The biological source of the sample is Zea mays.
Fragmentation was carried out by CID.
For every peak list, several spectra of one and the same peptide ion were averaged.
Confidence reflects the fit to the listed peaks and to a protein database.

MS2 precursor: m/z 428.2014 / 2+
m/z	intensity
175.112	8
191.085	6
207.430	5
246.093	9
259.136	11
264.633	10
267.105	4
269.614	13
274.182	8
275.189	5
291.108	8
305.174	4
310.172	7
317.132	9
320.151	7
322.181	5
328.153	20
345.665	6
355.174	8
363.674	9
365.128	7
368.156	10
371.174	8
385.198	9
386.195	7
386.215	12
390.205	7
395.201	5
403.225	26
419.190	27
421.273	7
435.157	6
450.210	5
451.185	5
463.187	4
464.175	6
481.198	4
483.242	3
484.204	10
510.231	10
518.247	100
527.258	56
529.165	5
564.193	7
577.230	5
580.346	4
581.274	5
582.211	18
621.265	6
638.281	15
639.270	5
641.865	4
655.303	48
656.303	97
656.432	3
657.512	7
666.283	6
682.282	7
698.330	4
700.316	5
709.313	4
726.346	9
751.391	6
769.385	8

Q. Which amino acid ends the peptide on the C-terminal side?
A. Arginine, written R.

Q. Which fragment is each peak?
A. 175.112 [y1]; 274.182 [y2]; 328.153 [y5^2]; 363.674 [y6^2]; 386.195 [y3-NH3]; 403.225 [y3]; 419.190 [p-H2O^2]; 435.157 [b4-H2O]; 481.198 [int(HDEV)]; 518.247 [y4]; 564.193 [b5-H2O]; 582.211 [b5]; 638.281 [y5-NH3]; 655.303 [y5]; 709.313 [y6-NH3]; 726.346 [y6]

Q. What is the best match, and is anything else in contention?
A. EAHDEVR
Posterior probability: 99%

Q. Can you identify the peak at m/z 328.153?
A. The signal at m/z 328.153 is annotated y5^2: the last 5 residues (HDEVR), charge 2+.

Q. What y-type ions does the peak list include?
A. y1, y2, y3, y4, y5 and y6.